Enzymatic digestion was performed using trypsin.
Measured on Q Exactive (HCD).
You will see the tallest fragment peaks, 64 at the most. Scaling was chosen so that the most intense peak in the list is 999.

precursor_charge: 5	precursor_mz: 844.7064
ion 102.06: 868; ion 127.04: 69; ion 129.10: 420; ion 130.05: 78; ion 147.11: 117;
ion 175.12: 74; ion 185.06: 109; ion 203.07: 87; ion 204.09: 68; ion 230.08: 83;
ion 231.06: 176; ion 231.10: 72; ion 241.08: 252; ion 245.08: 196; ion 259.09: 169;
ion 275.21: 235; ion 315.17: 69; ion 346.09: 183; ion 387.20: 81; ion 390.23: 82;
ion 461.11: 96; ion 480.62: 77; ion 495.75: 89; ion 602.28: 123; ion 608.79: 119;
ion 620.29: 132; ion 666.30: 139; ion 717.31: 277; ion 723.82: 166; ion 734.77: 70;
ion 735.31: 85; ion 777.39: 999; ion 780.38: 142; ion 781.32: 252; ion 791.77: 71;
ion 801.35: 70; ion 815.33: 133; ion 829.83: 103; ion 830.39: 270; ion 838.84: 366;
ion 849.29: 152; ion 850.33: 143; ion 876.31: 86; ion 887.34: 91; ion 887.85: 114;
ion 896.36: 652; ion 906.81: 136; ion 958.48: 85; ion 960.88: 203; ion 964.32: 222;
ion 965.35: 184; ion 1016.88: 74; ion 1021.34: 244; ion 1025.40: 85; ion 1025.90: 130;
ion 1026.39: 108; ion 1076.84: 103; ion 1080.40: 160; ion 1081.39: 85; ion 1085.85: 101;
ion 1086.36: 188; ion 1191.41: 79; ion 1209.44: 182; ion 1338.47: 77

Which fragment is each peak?
y1 +K	147.11
y2 +K	275.21
y3 +D	390.23
y5 +DD	620.29
y6 +D	735.31
y7 +D	850.33
y8 +D	965.35
y9 +D	1080.40
y10 +E	1209.44
y11 +E	1338.47
y13^2 +DE	791.77
y14^2 +D	849.29
y15^2 +D	906.81
y16^2 +D	964.32
y17^2 +N	1021.34
y18^2 +E	1085.85
b14^2	781.32
b15^2 +D	838.84
b18^2 +DEE	1025.40
y1-H2O	129.10
y5-H2O	602.28
y6-H2O	717.31
y10-H2O	1191.41
y18-H2O^2	1076.84
b15-H2O^2	829.83
b16-H2O^2	887.34
b18-NH3^2	1016.88
b19-NH3^2	1081.39
int. DDD	346.09
int. DDDD	461.11
imm E	102.06
b16-H2O^2+i	887.85
b18^2+i	1025.90
y18^2+i	1086.36

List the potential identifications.
1. QGEASEDLKEEDDDDDEEENDDDDEEEDDDDDDDKK, probability 0.90

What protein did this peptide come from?
Probable ribosome production factor 1 (CG6712, Q9VKB4), residues 56 to 91.

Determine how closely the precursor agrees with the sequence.
Expected m/z 844.6984; deviation +9.5 ppm.

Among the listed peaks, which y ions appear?
y1, y2, y3, y5, y6, y7, y8, y9, y10, y11, y13, y14, y15, y16, y17 and y18.